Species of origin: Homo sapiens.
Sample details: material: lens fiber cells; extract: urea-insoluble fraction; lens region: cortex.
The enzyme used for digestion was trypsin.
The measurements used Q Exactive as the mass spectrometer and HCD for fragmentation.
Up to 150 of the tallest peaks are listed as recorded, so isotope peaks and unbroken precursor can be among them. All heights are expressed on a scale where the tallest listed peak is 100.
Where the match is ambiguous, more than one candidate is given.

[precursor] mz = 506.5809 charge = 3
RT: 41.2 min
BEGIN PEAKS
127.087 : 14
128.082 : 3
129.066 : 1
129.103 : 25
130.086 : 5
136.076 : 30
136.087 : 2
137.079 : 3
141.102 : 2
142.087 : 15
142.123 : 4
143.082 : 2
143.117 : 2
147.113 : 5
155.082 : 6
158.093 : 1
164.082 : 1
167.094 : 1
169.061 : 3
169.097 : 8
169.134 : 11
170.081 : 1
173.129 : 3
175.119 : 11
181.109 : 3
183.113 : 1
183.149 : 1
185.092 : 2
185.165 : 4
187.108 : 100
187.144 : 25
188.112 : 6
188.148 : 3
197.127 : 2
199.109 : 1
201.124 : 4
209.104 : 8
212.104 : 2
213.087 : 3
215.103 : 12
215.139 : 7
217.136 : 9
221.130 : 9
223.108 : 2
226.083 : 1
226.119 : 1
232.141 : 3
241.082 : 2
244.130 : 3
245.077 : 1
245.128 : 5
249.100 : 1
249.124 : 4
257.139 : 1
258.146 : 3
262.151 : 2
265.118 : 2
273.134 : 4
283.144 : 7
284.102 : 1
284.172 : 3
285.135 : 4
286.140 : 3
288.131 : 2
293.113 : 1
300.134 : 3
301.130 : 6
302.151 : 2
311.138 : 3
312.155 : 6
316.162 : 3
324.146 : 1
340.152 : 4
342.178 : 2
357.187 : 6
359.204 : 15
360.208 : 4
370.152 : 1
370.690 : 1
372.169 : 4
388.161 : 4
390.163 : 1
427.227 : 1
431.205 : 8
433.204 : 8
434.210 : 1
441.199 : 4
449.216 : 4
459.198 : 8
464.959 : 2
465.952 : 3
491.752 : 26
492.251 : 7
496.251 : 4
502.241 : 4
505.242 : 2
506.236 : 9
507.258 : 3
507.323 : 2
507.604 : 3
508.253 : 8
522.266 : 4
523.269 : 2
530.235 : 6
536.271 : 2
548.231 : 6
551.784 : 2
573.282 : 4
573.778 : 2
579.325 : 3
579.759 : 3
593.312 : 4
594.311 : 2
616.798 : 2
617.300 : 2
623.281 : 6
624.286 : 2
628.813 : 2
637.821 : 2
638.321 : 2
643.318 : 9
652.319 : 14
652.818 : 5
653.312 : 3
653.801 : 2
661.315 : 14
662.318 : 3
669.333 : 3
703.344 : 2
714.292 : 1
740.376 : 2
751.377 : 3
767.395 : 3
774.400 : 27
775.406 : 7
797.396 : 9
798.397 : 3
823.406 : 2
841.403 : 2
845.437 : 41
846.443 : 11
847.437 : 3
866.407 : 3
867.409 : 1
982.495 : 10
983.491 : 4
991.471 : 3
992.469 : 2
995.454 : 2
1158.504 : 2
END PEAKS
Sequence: DVASYHALLDREE
ID confidence: 0.99
Alternatives: n/a
Error: +3.3 ppm | Matched intensity: 47% | Bonds covered: 9 of 12 | Termini: one end was not made by the enzyme | Order taken from the database: D1-V2, R11-E13
Ions assigned: 433.204 -> y3 | 548.231 -> y4 | 661.315 -> y5 | 774.400 -> y6 | 845.437 -> y7 | 982.495 -> y8 | 491.752 -> y8^2 | 573.282 -> y9^2 | 616.798 -> y10^2 | 652.319 -> y11^2 | 215.103 -> b2 | 643.318 -> y11-H2O^2 | 187.108 -> a2 | 258.146 -> a3 | 181.109 -> internal HA-CO | 209.104 -> internal HA | 273.134 -> internal YH-CO | 301.130 -> internal YH | 370.152 -> internal SYH-H2O | 372.169 -> internal YHA | 388.161 -> internal SYH | 459.198 -> internal ASYH | 136.076 -> immonium Y | 137.079 -> immonium Y+i | 188.112 -> a2+i | 434.210 -> y3+i | 492.251 -> y8^2+i | 573.778 -> y9^2+i | 617.300 -> y10^2+i | 652.818 -> y11^2+i | 662.318 -> y5+i | 775.406 -> y6+i | 846.443 -> y7+i | 983.491 -> y8+i